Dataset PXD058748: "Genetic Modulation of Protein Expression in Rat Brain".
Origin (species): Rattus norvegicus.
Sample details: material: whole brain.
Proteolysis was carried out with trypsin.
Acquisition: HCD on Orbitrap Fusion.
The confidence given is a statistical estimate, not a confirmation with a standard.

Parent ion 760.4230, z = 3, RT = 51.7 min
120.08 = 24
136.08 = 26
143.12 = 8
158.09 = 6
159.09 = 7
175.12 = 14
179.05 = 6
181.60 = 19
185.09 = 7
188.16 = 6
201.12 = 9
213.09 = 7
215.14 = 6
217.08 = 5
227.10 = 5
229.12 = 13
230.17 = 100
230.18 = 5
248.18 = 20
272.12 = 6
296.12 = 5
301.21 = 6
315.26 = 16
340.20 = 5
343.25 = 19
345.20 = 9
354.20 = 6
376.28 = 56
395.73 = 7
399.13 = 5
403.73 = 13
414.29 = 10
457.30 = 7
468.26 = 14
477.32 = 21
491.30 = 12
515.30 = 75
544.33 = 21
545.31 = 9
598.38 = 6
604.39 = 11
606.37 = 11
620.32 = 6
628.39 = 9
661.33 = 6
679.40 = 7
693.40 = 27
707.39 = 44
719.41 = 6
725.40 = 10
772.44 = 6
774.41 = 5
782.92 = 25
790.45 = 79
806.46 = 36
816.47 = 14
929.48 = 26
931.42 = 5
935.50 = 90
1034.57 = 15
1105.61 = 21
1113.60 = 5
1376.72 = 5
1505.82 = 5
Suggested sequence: (+229.16)-INSYVEVAVDGLPSETK(+229.16) (99%)
Elemental formula: C96[13C]8H169N21[15N]2O33; Calculated monoisotopic mass: 2278.2462 Da; Precursor error: +0.4 ppm; Intensity explained: 60%; Cleavages seen: 14 of 16; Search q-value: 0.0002; Precursor neutral mass: 2278.247 Da; Order not shown by the fragments: V9-G11
Fragment assignments:
376.28  y1
477.32  y2
606.37  y3
693.40  y4
790.45  y5
395.73  y5^2
343.25  b1
457.30  b2
544.33  b3
707.39  b4
806.46  b5
935.50  b6
1034.57  b7
1105.61  b8
1376.72  b11
772.44  y5-H2O
315.26  a1
679.40  a4
185.09  PS internal
201.12  VE-CO internal
217.08  SE internal
229.12  VE internal
272.12  VDG internal
136.08  imm(Y)
230.17  cleaved tag